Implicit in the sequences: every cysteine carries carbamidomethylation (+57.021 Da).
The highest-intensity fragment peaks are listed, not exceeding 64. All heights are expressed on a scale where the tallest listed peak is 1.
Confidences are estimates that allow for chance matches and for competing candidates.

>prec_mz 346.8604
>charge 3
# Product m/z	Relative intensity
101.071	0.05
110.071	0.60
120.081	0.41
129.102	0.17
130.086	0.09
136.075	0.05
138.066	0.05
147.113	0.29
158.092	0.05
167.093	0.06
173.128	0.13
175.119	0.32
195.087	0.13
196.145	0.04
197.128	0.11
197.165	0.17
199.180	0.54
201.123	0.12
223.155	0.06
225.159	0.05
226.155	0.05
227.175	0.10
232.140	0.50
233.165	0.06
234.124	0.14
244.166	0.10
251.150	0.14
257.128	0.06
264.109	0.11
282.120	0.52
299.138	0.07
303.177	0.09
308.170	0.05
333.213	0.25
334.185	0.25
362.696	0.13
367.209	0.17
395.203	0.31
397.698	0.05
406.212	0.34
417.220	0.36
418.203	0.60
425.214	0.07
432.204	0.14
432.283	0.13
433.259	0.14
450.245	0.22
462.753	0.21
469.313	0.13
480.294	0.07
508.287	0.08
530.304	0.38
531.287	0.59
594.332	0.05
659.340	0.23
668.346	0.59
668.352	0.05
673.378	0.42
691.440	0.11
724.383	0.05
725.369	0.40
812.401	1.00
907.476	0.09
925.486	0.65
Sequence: ILSGHLAN(+0.98)GR
Conf.: fairly confident, 85%
Lower-ranked matches: anything else, doubtful, 15%
Modified residues: deamidation on N8 | Calculated mass: 1037.5618 Da | Explained intensity: 57% | Bonds covered: 8 of 9 | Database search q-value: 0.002 | Stretches of unproven order: A7-N8
Interpreted peaks: 110.071 immonium H, 158.092 y1-NH3, 167.093 internal GH-CO, 173.128 internal LS-CO, 175.119 y1, 195.087 internal GH, 199.180 a2, 201.123 internal LS, 223.155 internal HL-CO, 227.175 b2, 232.140 y2, 251.150 internal HL, 264.109 internal SGH-H2O, 282.120 internal SGH, 308.170 internal GHL, 395.203 internal LSGH, 397.698 y8-H2O^2, 418.203 y4, 480.294 a5, 508.287 b5, 531.287 y5, 668.346 y6, 725.369 y7, 812.401 y8, 907.476 y9-H2O, 925.486 y9

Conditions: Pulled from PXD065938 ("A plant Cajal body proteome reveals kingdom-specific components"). The origin of the sample is Nicotiana benthamiana. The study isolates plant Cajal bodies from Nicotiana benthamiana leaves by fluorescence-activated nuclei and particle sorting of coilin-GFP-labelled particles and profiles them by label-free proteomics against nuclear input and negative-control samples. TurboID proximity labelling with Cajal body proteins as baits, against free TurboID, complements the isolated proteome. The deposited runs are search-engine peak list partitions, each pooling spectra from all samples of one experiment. Conditions of this sample: material: leaf nuclear fractions and isolated Cajal bodies; extract: fluorescence-activated sorted nuclei and particles, crosslink reversed; method: label-free, Orbitrap Exploris 480, top20 HCD; pooled peak list. The peptides result from digestion with trypsin. Charge deconvolution was applied to those fragments whose charge was readable.